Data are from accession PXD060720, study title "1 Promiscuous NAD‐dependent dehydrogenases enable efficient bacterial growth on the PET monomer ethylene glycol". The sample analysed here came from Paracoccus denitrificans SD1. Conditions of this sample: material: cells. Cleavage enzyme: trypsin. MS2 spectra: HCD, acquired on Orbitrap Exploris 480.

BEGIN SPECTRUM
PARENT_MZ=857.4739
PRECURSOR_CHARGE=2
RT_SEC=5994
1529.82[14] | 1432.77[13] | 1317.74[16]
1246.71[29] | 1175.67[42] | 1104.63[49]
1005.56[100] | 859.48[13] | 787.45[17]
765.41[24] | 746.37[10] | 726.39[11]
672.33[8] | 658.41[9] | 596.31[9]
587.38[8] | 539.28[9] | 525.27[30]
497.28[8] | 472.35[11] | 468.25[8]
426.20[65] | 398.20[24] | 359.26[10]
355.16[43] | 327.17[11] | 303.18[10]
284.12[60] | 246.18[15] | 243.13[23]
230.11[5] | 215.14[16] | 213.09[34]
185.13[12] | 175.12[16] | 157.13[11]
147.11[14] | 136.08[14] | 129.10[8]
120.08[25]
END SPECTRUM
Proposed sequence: IAPDAAAVFAEADLIVK
Reliability: 99%
Cleavages seen: 14 of 16
From protein: Alanine dehydrogenase (Pden_1729, A1B2T2)
Position in protein: 57-73
Taxon: Paracoccus denitrificans
Ions assigned: y(9) = 1005.56, internal PDAAA = 426.20, internal APD = 284.12, y(10) = 1104.63, internal APDA = 355.16, y(11) = 1175.67, internal PD = 213.09, internal PDAAAV = 525.27, y(12) = 1246.71, F immonium = 120.08, y(15)^2 = 765.41, y(7) = 787.45, y(13) = 1317.74, y(2) = 246.18, y(1) = 147.11, y(15) = 1529.82, y(14) = 1432.77, b(2) = 185.13, y(4) = 472.35, a(2) = 157.13, y(3) = 359.26, b(6) = 539.28, y(6) = 658.41, y(1)-H2O = 129.10, y(5) = 587.38, b(5) = 468.25